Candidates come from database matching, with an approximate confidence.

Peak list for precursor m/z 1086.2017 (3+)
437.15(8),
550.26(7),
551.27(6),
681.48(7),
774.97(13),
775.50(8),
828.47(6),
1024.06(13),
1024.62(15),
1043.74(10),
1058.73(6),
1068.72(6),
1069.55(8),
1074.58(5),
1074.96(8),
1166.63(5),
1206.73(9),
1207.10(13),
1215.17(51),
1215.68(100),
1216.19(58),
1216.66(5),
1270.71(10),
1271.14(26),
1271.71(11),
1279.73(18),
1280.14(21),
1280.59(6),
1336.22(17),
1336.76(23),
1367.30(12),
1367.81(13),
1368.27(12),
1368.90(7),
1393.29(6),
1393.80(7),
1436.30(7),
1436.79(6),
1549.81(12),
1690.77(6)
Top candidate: EQQSLLEPGIDFHVDPVEEFHLAENHVK
Conf.: 0.90
PTMs: none
Elemental formula: C146H218N38O47
Matched intensity: 28%
Backbone bonds with an ion: 7 of 27
Species: Acidithiobacillus caldus
Labelled peaks:
y21^2 1215.17
y22^2 1279.73
y23^2 1336.22
y17^2 1024.06
y13^2 774.97
b22-18^2 1271.71
y22-18^2 1270.71
b6-18 681.48
y25^2 1436.30
b7 828.47
b15-18 1690.77
y20^2 1166.63

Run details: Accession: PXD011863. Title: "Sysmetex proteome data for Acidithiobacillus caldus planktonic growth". Organism(s): Acidithiobacillus caldus. Sample conditions: material: planktonic cells. Proteins were cut into peptides with trypsin. The instrument in this experiment was LTQ Orbitrap Elite. Fragment masses are of low resolution, good to about 0.5 m/z.